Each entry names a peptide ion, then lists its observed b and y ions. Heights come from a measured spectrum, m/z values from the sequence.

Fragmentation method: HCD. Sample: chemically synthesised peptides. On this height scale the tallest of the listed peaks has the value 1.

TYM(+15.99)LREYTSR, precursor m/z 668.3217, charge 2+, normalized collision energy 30
Mz 175.119 | ab 1.00 | ann y1+
Mz 262.151 | ab 0.24 | ann y2+
Mz 265.118 | ab 0.46 | ann b2+
Mz 363.199 | ab 0.20 | ann y3+
Mz 412.154 | ab 0.08 | ann b3+
Mz 462.749 | ab 0.34 | ann y7++
Mz 526.262 | ab 0.59 | ann y4+
Mz 617.798 | ab 0.08 | ann y9++
Mz 655.305 | ab 0.52 | ann y5+
Mz 681.339 | ab 0.10 | ann b5+
Mz 810.381 | ab 0.32 | ann b6+
Mz 973.445 | ab 0.23 | ann b7+
Mz 1074.492 | ab 0.22 | ann b8+
Mz 1161.525 | ab 0.29 | ann b9+

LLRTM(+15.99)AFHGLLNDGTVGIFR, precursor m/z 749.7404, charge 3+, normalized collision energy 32
Mz 175.119 | ab 0.11 | ann y1+
Mz 227.175 | ab 0.03 | ann b2+
Mz 322.187 | ab 0.03 | ann y2+
Mz 351.702 | ab 0.03 | ann b6++
Mz 383.277 | ab 0.02 | ann b3+
Mz 492.293 | ab 0.15 | ann y4+
Mz 493.766 | ab 0.26 | ann b8++
Mz 522.276 | ab 0.92 | ann b9++
Mz 578.818 | ab 0.49 | ann b10++
Mz 591.361 | ab 0.10 | ann y5+
Mz 635.360 | ab 0.18 | ann b11++
Mz 692.382 | ab 0.11 | ann b12++
Mz 699.878 | ab 0.08 | ann y13++
Mz 702.397 | ab 0.08 | ann b6+
Mz 749.430 | ab 0.55 | ann y7+
Mz 749.895 | ab 1.00 | ann b13++
Mz 828.930 | ab 0.02 | ann b15++
Mz 849.465 | ab 0.26 | ann b7+
Mz 864.457 | ab 0.23 | ann y8+
Mz 978.500 | ab 0.56 | ann y9+
Mz 986.524 | ab 0.08 | ann b8+
Mz 1091.584 | ab 0.36 | ann y10+
Mz 1204.668 | ab 0.11 | ann y11+
Mz 1261.690 | ab 0.25 | ann y12+

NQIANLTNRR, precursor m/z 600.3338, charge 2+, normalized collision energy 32
Mz 175.119 | ab 0.28 | ann y1+
Mz 243.109 | ab 1.00 | ann b2+
Mz 331.220 | ab 0.03 | ann y2+
Mz 356.193 | ab 0.28 | ann b3+
Mz 387.222 | ab 0.03 | ann y6++
Mz 422.741 | ab 0.07 | ann y7++
Mz 427.230 | ab 0.08 | ann b4+
Mz 479.283 | ab 0.11 | ann y8++
Mz 543.312 | ab 0.09 | ann y9++
Mz 546.311 | ab 0.08 | ann y4+
Mz 659.395 | ab 0.03 | ann y5+
Mz 773.438 | ab 0.07 | ann y6+
Mz 844.475 | ab 0.24 | ann y7+
Mz 957.559 | ab 0.11 | ann y8+
Mz 1025.549 | ab 0.13 | ann b9+

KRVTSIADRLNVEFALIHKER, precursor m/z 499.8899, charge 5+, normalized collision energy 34
Mz 175.119 | ab 0.45 | ann y1+
Mz 228.138 | ab 0.03 | ann y5+++
Mz 285.161 | ab 0.57 | ann y4++
Mz 285.203 | ab 0.03 | ann b2+
Mz 286.679 | ab 0.04 | ann b5++
Mz 304.162 | ab 0.14 | ann y2+
Mz 341.703 | ab 0.21 | ann y5++
Mz 343.221 | ab 0.03 | ann b6++
Mz 398.245 | ab 0.18 | ann y6++
Mz 418.914 | ab 0.04 | ann b11+++
Mz 432.257 | ab 0.53 | ann y3+
Mz 433.764 | ab 0.21 | ann y7++
Mz 494.951 | ab 0.07 | ann b13+++
Mz 507.298 | ab 0.33 | ann y8++
Mz 514.304 | ab 0.04 | ann b9++
Mz 542.314 | ab 0.13 | ann y13+++
Mz 569.315 | ab 1.00 | ann y4+
Mz 571.819 | ab 0.11 | ann y9++
Mz 572.352 | ab 0.21 | ann b5+
Mz 580.657 | ab 0.16 | ann y14+++
Mz 604.336 | ab 0.96 | ann y15+++
Mz 605.348 | ab 0.18 | ann b16+++
Mz 621.354 | ab 0.05 | ann y10++
Mz 627.867 | ab 0.28 | ann b11++
Mz 642.030 | ab 0.12 | ann y16+++
Mz 671.041 | ab 0.11 | ann y17+++
Mz 677.402 | ab 0.15 | ann b12++
Mz 678.375 | ab 0.05 | ann y11++
Mz 682.399 | ab 0.52 | ann y5+
Mz 685.436 | ab 0.03 | ann b6+
Mz 741.923 | ab 0.27 | ann b13++
Mz 795.484 | ab 0.20 | ann y6+
Mz 815.457 | ab 0.13 | ann b14++
Mz 850.976 | ab 0.17 | ann b15++
Mz 866.521 | ab 0.15 | ann y7+
Mz 906.000 | ab 0.04 | ann y15++
Mz 907.518 | ab 0.06 | ann b16++
Mz 1013.589 | ab 0.09 | ann y8+

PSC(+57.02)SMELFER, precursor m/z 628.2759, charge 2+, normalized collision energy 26
Mz 175.119 | ab 0.15 | ann y1+
Mz 185.092 | ab 0.35 | ann b2+
Mz 304.162 | ab 0.09 | ann y2+
Mz 345.123 | ab 0.13 | ann b3+
Mz 432.155 | ab 0.11 | ann b4+
Mz 451.230 | ab 0.16 | ann y3+
Mz 536.234 | ab 0.19 | ann y8++
Mz 564.314 | ab 0.21 | ann y4+
Mz 692.238 | ab 0.07 | ann b6+
Mz 693.357 | ab 0.31 | ann y5+
Mz 805.322 | ab 0.03 | ann b7+
Mz 824.397 | ab 0.27 | ann y6+
Mz 911.429 | ab 0.61 | ann y7+
Mz 1071.460 | ab 0.89 | ann y8+
Mz 1158.492 | ab 1.00 | ann y9+